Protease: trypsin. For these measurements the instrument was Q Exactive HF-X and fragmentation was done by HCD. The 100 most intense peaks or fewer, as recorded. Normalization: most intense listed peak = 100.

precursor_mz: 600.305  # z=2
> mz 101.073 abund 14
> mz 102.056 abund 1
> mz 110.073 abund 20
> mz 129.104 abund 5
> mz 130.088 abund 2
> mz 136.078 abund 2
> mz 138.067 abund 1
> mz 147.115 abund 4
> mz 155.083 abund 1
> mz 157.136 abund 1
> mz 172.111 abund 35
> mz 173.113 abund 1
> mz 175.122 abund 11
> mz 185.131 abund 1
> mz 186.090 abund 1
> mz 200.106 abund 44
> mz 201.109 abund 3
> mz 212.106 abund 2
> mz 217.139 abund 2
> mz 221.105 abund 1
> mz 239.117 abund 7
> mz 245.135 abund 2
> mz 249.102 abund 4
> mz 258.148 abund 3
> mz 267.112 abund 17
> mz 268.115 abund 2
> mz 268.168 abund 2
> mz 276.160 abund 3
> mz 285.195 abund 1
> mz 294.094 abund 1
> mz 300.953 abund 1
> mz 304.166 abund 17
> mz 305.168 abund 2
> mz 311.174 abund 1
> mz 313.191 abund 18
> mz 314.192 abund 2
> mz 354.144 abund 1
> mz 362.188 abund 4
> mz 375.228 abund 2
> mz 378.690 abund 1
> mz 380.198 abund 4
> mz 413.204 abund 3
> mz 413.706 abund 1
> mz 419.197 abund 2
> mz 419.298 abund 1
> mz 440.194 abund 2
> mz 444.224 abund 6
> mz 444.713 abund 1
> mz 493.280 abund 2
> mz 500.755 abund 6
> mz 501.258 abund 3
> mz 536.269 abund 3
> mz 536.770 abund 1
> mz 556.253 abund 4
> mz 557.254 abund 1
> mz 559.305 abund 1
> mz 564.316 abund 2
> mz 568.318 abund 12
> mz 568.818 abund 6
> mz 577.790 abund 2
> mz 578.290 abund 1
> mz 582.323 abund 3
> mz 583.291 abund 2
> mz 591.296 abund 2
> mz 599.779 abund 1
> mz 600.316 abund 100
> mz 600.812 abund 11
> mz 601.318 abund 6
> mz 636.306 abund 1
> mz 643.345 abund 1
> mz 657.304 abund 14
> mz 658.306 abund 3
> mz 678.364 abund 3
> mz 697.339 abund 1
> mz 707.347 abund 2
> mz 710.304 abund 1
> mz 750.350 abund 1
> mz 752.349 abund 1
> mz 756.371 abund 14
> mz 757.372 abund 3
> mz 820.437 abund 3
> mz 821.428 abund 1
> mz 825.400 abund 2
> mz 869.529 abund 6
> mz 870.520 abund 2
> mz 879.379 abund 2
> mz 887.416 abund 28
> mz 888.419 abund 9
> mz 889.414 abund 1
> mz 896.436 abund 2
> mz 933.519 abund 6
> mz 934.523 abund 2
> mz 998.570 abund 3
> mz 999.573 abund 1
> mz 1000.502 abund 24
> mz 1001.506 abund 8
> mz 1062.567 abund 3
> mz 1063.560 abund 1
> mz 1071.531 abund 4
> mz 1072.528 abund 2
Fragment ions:
a1	101.073
immonium E	102.056
immonium H	110.073
internal AI-CO	157.136
a2	172.111
a2 M+1	173.113
y1	175.122
internal AI	185.131
b2	200.106
b2 M+1	201.109
internal IM-CO	217.139
internal TH-H2O	221.105
internal TH	239.117
internal IM	245.135
a3	285.195
y2	304.166
y2 M+1	305.168
b3	313.191
b3 M+1	314.192
internal THD	354.144
y6++	378.690
y3	419.197
y8++	500.755
y8++ M+1	501.258
y9++	536.269
y9++ M+1	536.770
y4	556.253
y4 M+1	557.254
precursor-H2O++	591.296
y5	657.304
y5 M+1	658.306
y6	756.371
y6 M+1	757.372
y7	887.416
y7 M+1	888.419
y7 M+2	889.414
b8	896.436
y8	1000.502
y8 M+1	1001.506
y9	1071.531
y9 M+1	1072.528
Best hit: (+57.02)-AAIMVTHDER, 75%; alternatively none of these, 25%